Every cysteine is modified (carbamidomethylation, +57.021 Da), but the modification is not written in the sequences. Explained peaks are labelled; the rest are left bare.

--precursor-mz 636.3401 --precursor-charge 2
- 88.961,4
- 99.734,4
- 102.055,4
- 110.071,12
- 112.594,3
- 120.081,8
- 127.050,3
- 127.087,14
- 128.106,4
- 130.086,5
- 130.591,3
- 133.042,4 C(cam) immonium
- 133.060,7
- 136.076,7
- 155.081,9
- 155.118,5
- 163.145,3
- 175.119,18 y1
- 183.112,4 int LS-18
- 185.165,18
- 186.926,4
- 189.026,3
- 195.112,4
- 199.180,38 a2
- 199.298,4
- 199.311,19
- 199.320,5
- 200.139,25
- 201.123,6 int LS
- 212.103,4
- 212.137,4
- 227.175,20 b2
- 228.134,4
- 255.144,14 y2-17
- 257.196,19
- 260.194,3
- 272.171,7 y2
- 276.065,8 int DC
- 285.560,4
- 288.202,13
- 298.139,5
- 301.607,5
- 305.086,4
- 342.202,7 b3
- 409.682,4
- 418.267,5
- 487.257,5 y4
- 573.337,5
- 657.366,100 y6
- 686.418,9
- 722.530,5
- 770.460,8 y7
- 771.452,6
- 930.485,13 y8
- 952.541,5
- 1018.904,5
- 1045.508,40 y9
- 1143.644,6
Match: LLDCIGLSQPR
Estimated probability: 99%
Modifications: only the fixed ones
Formula: C54H94N16O17S
Precursor mass error: -3.7 ppm
Intensity explained: 50%
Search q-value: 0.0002
Protein match: Carbamoyl phosphate synthase arginine-specific large chain (A0A3Q0KU51)
Protein's organism: Schistosoma mansoni
Precursor neutral mass: 1270.666 Da
Order not shown by the fragments: G6-L7, S8-Q9

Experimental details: Taxon: Schistosoma mansoni. The sample: material: esophageal fragment of adult worm; time: adult, 45 days after mouse infection. The digest was prepared with trypsin. The experiment used Q Exactive HF as its mass spectrometer.